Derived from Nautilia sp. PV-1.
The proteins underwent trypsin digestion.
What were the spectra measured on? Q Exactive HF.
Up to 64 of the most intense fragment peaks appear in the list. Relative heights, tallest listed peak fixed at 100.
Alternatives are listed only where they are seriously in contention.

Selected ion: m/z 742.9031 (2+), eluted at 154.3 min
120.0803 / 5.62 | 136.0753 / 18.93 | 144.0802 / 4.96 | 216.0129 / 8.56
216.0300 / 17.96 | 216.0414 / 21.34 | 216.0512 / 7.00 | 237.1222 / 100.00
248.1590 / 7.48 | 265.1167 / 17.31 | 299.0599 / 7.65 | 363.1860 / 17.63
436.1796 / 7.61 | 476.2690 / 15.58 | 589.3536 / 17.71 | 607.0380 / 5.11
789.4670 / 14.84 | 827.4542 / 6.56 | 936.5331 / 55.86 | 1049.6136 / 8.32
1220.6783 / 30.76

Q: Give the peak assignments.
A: y2 +TK 248.1590 | y3 +D 363.1860 | y4 +L 476.2690 | y5 +L 589.3536 | y7 +SL 789.4670 | y8 +F 936.5331 | y9 +I 1049.6136 | y11 +GN 1220.6783 | b2 +TY 265.1167 | b4 +GN 436.1796 | a2 237.1222 | immonium F 120.0803 | immonium Y 136.0753

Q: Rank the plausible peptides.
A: TYGNIFSLLLDTK - high, 99%

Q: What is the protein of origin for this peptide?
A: Flagellar biosynthesis protein FlhF (NAMH_1350, B9L5V5, Nautilia profundicola), residues 370 to 382.

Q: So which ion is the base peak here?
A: Peak m/z 237.1222 -> a2: the first 2 residues (TY), charge 1+, minus CO.